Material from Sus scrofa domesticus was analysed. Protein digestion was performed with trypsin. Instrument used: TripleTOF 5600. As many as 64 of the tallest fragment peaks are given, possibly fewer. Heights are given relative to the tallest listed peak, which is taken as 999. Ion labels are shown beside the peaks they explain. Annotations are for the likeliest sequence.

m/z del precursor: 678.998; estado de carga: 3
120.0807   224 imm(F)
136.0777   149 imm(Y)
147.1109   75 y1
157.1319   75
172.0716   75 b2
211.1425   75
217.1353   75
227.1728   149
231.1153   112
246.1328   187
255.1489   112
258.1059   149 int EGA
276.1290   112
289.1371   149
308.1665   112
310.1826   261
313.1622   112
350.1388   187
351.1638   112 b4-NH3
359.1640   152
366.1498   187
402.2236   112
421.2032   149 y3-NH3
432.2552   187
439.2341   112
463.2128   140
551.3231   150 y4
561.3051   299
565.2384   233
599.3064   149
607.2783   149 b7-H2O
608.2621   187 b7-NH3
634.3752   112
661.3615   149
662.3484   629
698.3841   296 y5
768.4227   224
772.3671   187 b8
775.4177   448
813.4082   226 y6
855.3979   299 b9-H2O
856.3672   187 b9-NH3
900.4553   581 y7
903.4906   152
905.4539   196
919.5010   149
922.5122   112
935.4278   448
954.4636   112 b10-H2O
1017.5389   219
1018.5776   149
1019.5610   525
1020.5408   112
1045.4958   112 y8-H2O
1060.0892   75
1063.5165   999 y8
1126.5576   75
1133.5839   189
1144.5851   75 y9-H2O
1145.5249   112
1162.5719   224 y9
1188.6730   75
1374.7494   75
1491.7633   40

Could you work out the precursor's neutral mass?
The expression (m/z − 1.00728) × 3 evaluates to 2033.972 Da.

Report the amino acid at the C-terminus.
Lysine, i.e. K.

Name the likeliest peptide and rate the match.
{"NGPVEGAFTVYSDFLQYK": "99%"}

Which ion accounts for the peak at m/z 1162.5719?
Identity of m/z 1162.5719: y9 - the last 9 residues (VYSDFLQYK), charge 1+.